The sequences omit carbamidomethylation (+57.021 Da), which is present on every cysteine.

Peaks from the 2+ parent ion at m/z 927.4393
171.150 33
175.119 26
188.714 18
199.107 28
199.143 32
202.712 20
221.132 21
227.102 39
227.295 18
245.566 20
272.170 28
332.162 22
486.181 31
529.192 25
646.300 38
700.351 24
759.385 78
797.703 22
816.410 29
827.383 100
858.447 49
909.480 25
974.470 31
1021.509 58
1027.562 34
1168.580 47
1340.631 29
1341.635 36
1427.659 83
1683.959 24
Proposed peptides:
* LSPESGDFYVIEMNPR (0.99)
PTMs: none
Monoisotopic mass: 1852.8665 Da
Cleavages seen: 10 of 15
Neutral mass: 1852.864 Da
Peptide ends: one end was not made by the enzyme
Order taken from the database: L1-S2, P3-E4, G6-D7, E12-N14
What each peak is: 175.119 = y1, 272.170 = y2, 646.300 = y5, 759.385 = y6, 858.447 = y7, 1021.509 = y8, 1168.580 = y9, 1340.631 = y11, 1427.659 = y12, 827.383 = y14²⁺, 199.107 = internal-PE-CO, 227.102 = internal-PE, 486.181 = internal-PESGD, 1341.635 = y11 iso1

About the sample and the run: The sample is from Aquifex aeolicus. Conditions of this sample: strain: VF5; material: cells; medium: SME mineral medium with H2/CO2 and thiosulfate; time: late exponential phase; extract: soluble fraction. For digestion, trypsin was used. Instrument and fragmentation method: Q Exactive, HCD.